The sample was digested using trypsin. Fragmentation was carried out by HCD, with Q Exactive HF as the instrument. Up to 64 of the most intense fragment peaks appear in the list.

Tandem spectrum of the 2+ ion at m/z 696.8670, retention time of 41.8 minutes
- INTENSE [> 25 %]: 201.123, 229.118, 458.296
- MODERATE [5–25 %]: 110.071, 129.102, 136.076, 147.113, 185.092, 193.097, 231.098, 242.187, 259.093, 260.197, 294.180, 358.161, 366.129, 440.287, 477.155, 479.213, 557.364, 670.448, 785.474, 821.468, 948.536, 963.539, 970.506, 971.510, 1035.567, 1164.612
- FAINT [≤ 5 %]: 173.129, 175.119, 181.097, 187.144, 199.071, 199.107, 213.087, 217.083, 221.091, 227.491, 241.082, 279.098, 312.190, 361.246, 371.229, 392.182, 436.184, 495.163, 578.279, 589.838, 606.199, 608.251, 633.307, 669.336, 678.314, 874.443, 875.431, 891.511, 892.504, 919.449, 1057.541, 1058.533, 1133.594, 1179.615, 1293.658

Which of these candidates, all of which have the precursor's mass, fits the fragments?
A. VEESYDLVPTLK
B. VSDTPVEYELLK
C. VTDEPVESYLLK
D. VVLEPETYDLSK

A.

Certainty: 0.99
What each peak is: 129.102 = y1-H2O; 136.076 = immonium Y; 147.113 = y1; 181.097 = internal-PT-H2O; 199.071 = internal-ES-H2O; 199.107 = internal-PT; 201.123 = a2; 217.083 = internal-ES; 229.118 = b2; 231.098 = internal-EE-CO; 241.082 = internal-EE-H2O; 259.093 = internal-EE; 260.197 = y2; 279.098 = internal-YD; 294.180 = internal-PTL-H2O; 312.190 = internal-PTL; 358.161 = b3; 361.246 = y3; 366.129 = internal-SYD; 392.182 = internal-YDL; 440.287 = y4-H2O; 458.296 = y4; 479.213 = internal-SYDL; 557.364 = y5; 608.251 = b5; 670.448 = y6; 785.474 = y7; 948.536 = y8; 1035.567 = y9; 1164.612 = y10; 1293.658 = y11
Probably co-isolated: LKEADEMHTLLQLEC[Carbamidomethyl]EK/3 at m/z 696.34, with 242.187 = b2; 371.229 = b3; 436.184 = y3; 678.314 = y5; 919.449 = y7